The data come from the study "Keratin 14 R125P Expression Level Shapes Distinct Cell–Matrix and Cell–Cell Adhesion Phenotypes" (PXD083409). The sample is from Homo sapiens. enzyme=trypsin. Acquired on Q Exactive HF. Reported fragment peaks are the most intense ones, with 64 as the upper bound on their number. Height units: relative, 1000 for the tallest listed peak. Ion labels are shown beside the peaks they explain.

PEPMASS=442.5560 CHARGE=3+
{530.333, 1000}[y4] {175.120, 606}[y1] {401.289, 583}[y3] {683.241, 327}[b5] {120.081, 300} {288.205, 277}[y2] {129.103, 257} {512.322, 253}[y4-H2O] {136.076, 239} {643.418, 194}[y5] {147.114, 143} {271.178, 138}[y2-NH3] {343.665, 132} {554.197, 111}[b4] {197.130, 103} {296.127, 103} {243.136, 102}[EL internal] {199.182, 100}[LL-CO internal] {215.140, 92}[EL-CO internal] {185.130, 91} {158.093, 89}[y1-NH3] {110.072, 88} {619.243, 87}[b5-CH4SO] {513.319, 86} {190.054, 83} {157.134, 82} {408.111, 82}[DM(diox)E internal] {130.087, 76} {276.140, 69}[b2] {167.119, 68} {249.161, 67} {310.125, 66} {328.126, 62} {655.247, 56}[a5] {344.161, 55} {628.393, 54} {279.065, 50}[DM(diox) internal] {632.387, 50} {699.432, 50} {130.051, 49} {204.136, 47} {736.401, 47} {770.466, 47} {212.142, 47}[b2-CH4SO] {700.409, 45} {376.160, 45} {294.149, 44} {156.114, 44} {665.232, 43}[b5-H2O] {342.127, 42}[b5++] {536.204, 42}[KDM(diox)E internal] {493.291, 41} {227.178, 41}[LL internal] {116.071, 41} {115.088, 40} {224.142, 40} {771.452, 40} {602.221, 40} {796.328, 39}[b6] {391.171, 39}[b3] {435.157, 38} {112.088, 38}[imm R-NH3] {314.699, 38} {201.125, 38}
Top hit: M(ox)KDM(diox)ELELLR
P(correct): 90%
PTMs: oxidation on M1 and dioxidation on M4
Chemical formula: C54H96N14O20S2
Calculated monoisotopic mass: 1324.6367 Da
Bond coverage: 8 of 9
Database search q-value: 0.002
From protein: Laminin subunit beta-3 (LAMB3, Q13751)
Position in protein: 1126-1135
Precursor neutral mass: 1324.646 Da